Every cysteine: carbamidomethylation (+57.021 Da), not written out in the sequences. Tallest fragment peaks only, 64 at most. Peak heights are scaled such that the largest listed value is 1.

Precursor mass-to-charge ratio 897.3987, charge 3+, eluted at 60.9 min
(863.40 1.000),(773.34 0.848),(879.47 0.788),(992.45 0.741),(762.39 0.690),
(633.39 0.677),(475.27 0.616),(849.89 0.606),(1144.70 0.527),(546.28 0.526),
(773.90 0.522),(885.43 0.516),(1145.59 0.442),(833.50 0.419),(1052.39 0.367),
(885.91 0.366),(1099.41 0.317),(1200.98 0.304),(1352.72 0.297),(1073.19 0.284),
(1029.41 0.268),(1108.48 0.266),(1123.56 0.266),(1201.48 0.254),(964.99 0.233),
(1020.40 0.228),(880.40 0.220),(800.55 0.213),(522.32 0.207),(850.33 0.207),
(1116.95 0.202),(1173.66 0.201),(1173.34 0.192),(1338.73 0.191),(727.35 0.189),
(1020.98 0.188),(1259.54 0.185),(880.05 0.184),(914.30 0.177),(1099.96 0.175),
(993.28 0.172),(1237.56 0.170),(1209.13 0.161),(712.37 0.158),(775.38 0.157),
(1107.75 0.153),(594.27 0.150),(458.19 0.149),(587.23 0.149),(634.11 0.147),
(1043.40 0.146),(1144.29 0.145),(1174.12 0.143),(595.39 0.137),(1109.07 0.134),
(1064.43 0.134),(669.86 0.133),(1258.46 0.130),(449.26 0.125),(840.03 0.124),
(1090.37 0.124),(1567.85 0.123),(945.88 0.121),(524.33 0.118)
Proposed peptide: ATTALENVNEHTATNMETESAGQDR 0.99
Calculated mass: 2689.1886 Da | Mass error: -5.3 ppm | Intensity explained: 52% | Bond coverage: 17 of 24 | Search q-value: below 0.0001 | Organism: Prymnesium parvum | Stretches of unproven order: A1-T2, N7-V8, N9-A13, G22-Q23
Fragment ions:
y(4)-17 or b(5): 458.19
y(4): 475.27
y(5): 546.28
y(6): 633.39
y(12)^2: 669.86
b(14)^2: 727.35
y(7): 762.39
b(15)-18^2: 775.38
b(8): 800.55
b(16)^2: 849.89
y(8): 863.40
y(16)-18^2: 880.05
y(17)^2: 945.88
b(18)^2: 964.99
y(9): 992.45
y(9) M+1: 993.28
b(19)^2: 1029.41
b(10) or y(19)-18^2: 1043.40
y(19)^2: 1052.39
b(20)^2: 1073.19
y(20)^2: 1116.95
y(10): 1123.56
y(21)^2: 1173.66
b(23)^2: 1200.98
y(22)^2: 1209.13
y(11): 1237.56
b(24)^2: 1258.46
y(23)^2: 1259.54
y(12): 1338.73
b(13): 1352.72
b(15): 1567.85

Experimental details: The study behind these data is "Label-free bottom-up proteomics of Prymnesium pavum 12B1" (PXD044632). Biological source: Prymnesium parvum. For digestion, trypsin was used. Setup: Orbitrap Fusion, CID. Low-resolution MS/MS; allow 0.5 m/z on fragment masses.